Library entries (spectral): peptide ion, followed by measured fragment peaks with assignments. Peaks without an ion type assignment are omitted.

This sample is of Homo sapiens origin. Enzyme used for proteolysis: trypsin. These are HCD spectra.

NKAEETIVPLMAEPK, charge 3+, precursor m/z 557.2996
129.102: 6 <y1-18>
147.113: 4 <y1>
183.149: 19 <int. PL-28>
211.144: 18 <int. PL>
226.155: 5 <y2-18>
243.145: 6 <b2>
244.166: 33 <y2>
328.156: 5 <b6-18(2+)>
332.127: 6 <int. MAE>
355.198: 9 <y3-18>
384.696: 4 <b7-18(2+)>
393.215: 40 <y7(2+)>
413.222: 8 <int. PLMA>
443.226: 4 <b4>
444.246: 10 <y4>
542.264: 30 <int. PLMAE>
572.267: 7 <b5>
575.285: 26 <y5>
655.304: 24 <b6-18>
673.315: 39 <b6>
688.370: 15 <y6>
768.388: 18 <b7-18>
785.422: 100 <y7>
867.457: 3 <b8-18>
884.492: 8 <y8>
885.475: 14 <b8>
Est. probability: 99%

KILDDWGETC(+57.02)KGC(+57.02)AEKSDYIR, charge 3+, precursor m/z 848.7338
175.119: 70 <y1>
214.192: 9 <a2>
224.174: 9 <b2-18>
225.159: 9 <b2-17>
242.186: 17 <b2>
289.132: 16 <int. C(+57.02)K>
344.146: 8 <int. LDD>
355.270: 7 <b3>
451.266: 75 <y3>
470.297: 20 <b4>
566.294: 9 <y4>
585.324: 20 <b5>
599.782: 18 <y10(2+)>
653.326: 46 <y5>
663.827: 8 <y11(2+)>
743.843: 10 <y12(2+)>
771.403: 8 <b6>
781.419: 40 <y6>
794.368: 25 <y13(2+)>
887.391: 43 <y15(2+)>
910.456: 30 <y7>
980.438: 63 <y16(2+)>
1037.946: 29 <y17(2+)>
1095.458: 39 <y18(2+)>
1141.525: 27 <y9>
1152.002: 79 <y19(2+)>
1198.556: 100 <y10>
1208.548: 22 <y20(2+)>
1326.642: 23 <y11>
1486.661: 8 <y12>
1587.719: 8 <y13>
Est. probability: 99%

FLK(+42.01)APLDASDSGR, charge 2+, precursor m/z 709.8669
143.117: 7 <imm. K(ac)>
175.118: 12 <y1>
214.154: 5 <int. K(+42.01)A-28>
233.164: 14 <a2>
242.148: 10 <int. K(+42.01)A>
261.158: 7 <b2>
284.195: 5 <int. LK(+42.01)>
319.171: 9 <y3>
413.252: 2 <b3-18>
431.264: 37 <b3>
459.220: 7 <y9(2+)>
494.736: 2 <y10(2+)>
502.299: 9 <b4>
579.791: 2 <y11(2+)>
592.266: 13 <y6>
636.341: 4 <y12(2+)>
707.289: 9 <y7>
820.386: 5 <y8>
917.426: 100 <y9>
988.464: 44 <y10>
1158.557: 13 <y11>
Est. probability: 90%
Competing matches: (+42.01)-FLKAPLDASDSGR - 5%